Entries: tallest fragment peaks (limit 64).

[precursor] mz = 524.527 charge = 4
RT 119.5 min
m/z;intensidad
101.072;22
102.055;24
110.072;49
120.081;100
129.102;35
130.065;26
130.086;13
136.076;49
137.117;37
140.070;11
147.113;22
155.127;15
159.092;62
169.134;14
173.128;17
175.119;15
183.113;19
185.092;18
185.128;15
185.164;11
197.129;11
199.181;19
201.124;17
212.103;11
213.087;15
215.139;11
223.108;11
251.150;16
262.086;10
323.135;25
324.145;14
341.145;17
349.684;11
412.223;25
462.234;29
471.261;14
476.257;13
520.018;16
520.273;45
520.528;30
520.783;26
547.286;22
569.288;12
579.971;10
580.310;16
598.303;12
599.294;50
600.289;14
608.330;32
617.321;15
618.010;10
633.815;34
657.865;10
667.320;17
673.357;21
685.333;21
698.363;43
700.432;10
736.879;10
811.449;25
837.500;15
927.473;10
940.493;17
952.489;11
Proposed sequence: QTQVLRN[Deamidated]GAWEIVHWEK
Estimated confidence: 90%
Alternatives: QTQ[Deamidated]VLRNGAWEIVHWEK (5%)
Chemical formula: C95H143N27O27
Monoisotopic mass: 2094.0647 Da
Matched intensity: 52%
Bonds covered: 8 of 16
Protein's organism: Homo sapiens
Observed mass: 2094.079 Da
Residues the ladder does not order: Q1-Q3, V4-R6, N7-W10, W15-E16
Peak assignments, taking the likeliest candidate:
| m/z | ion |
|---|---|
| 101.072 | a1 |
| 102.055 | imm E |
| 110.072 | imm H |
| 129.102 | y1-H2O |
| 130.086 | y1-NH3 |
| 147.113 | y1 |
| 159.092 | imm W |
| 212.103 | b2-H2O |
| 213.087 | b2-NH3 |
| 223.108 | y3-NH3²⁺ |
| 324.145 | internal HW |
| 341.145 | b3-NH3 |
| 349.684 | y5²⁺ |
| 412.223 | b7-H2O²⁺ |
| 462.234 | y3 |
| 476.257 | b9-H2O²⁺ |
| 520.018 | precursor-H2O⁴⁺ |
| 520.273 | precursor-NH3⁴⁺ |
| 520.528 | precursor-NH3⁴⁺ 13C |
| 520.783 | precursor-NH3⁴⁺ 13C2 |
| 569.288 | b10-H2O²⁺ |
| 579.971 | y14³⁺ |
| 580.310 | y14³⁺ 13C |
| 599.294 | y4 |
| 633.815 | b11-H2O²⁺ |
| 685.333 | y11²⁺ |
| 698.363 | y5 |
| 811.449 | y6 |
| 940.493 | y7 |
| 952.489 | b9-NH3 |

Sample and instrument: Species of origin: Homo sapiens. Sample details: material: prostate tissue, FFPE radical prostatectomy; extract: whole cell protein extract, FASP digest; method: super-SILAC spike-in, SAX fractionation, Q Exactive. Protein cleavage by trypsin. Dissociation method: HCD.